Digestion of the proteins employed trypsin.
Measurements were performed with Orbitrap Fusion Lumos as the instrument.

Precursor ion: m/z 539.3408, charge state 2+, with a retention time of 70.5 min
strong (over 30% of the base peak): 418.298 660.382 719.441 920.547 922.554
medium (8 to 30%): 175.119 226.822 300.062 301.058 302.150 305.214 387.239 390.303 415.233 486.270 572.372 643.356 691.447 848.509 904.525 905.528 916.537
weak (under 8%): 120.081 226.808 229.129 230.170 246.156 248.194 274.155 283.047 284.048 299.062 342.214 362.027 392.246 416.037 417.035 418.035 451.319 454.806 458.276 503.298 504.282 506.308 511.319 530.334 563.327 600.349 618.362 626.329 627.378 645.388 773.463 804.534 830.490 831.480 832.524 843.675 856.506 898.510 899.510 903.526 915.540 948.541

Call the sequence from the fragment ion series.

The precursor m/z of 539.3408 at charge 2+ translates to a neutral mass of 1076.667 Da.

Starting from water plus a proton (19.018), the y series reads from the C-terminus:
y1 175.119: +156.101 = R
y2 246.156: +71.037 = A
y4 506.308: +260.152 = a mass that would fit F + L/I
y5 563.327: +57.019 = G
y6 660.382: +97.055 = P
Taking the last y ion from MH+ leaves 417.29 = L/I with the terminal +304.21

Start at 1.007 (a proton) and follow the b series from the N-terminus:
b1 418.298: +417.291 = L/I with the terminal +304.21
b3 572.372: +154.074 = a mass that would fit G + P
b4 719.441: +147.069 = F
b5 832.524: +113.083 = L/I
From the last b ion to the whole peptide (MH+, less water): 227.14 = a mass that would fit A + R, or L/I + N, or Q + V

The matched sequence, (tmtpro)-LPGFIAR, has a theoretical mass of 1076.667 Da. The steps do not tell L from I, so the letters chosen there are not shown by the ladders.

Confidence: 0.99
Fragment assignments:
660.382 → y6
418.298 → b1
719.441 → b4
175.119 → y1
643.356 → y6-NH3
302.150 → int(PGF)
390.303 → a1
572.372 → b3
415.233 → int(PGFI)
486.270 → int(PGFIA)
305.214 → tag ion
691.447 → a4
120.081 → immonium F
229.129 → y2-NH3
832.524 → b5
342.214 → y3-NH3
563.327 → y5
246.156 → y2
530.334 → parent-H2O++
506.308 → y4
804.534 → a5